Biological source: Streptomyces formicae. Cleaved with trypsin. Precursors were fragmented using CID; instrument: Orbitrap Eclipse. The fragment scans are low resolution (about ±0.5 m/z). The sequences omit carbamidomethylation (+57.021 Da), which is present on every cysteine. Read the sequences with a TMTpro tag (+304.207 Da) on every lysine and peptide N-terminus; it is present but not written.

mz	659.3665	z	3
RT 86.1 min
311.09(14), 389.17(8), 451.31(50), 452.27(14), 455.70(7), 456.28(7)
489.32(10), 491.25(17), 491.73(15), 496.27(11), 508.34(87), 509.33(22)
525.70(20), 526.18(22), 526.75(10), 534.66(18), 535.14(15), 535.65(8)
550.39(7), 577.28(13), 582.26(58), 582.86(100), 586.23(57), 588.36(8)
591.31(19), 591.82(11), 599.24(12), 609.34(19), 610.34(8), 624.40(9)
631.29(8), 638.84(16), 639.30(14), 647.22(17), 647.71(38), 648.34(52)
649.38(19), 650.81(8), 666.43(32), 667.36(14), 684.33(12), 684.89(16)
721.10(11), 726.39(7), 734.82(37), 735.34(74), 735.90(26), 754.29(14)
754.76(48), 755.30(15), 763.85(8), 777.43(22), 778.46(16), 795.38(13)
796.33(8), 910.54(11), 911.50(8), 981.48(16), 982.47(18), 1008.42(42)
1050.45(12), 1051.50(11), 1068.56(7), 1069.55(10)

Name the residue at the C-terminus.
It is lysine (K).

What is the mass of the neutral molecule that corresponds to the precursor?
Subtract 1.00728 from the m/z and multiply the result by 3: 1975.078 Da.

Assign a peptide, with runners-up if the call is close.
YDDVLASLEGTGK [confident, 99%]

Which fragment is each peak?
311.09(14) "none", 389.17(8) "none", 451.31(50) "y1", 452.27(14) "y1 13C", 455.70(7) "b5++", 456.28(7) "none"
489.32(10) "none", 491.25(17) "none", 491.73(15) "b6++", 496.27(11) "none", 508.34(87) "y2", 509.33(22) "y2 13C"
525.70(20) "none", 526.18(22) "none", 526.75(10) "none", 534.66(18) "none", 535.14(15) "none", 535.65(8) "none"
550.39(7) "none", 577.28(13) "none", 582.26(58) "b8-H2O++", 582.86(100) "none", 586.23(57) "none", 588.36(8) "none"
591.31(19) "b8++ or y3-H2O", 591.82(11) "none", 599.24(12) "none", 609.34(19) "y3", 610.34(8) "y3 13C", 624.40(9) "none"
631.29(8) "none", 638.84(16) "none", 639.30(14) "none", 647.22(17) "none", 647.71(38) "none", 648.34(52) "none"
649.38(19) "none", 650.81(8) "none", 666.43(32) "y4", 667.36(14) "y4 13C", 684.33(12) "b10++", 684.89(16) "none"
721.10(11) "none", 726.39(7) "none", 734.82(37) "none", 735.34(74) "b11++", 735.90(26) "none", 754.29(14) "none"
754.76(48) "y12++", 755.30(15) "none", 763.85(8) "b12++", 777.43(22) "y5-H2O", 778.46(16) "none", 795.38(13) "y5"
796.33(8) "y5 13C", 910.54(11) "b5", 911.50(8) "b5 13C", 981.48(16) "b6", 982.47(18) "none", 1008.42(42) "none"
1050.45(12) "none", 1051.50(11) "none", 1068.56(7) "b7", 1069.55(10) "none"

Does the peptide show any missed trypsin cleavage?
None present.

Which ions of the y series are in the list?
y1, y2, y3, y4, y5 and y12.

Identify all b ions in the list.
b5, b6, b7, b10, b11 and b12.

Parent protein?
Putative lipoprotein (KY5_6204c, A0A291QI07), residues 137 to 149.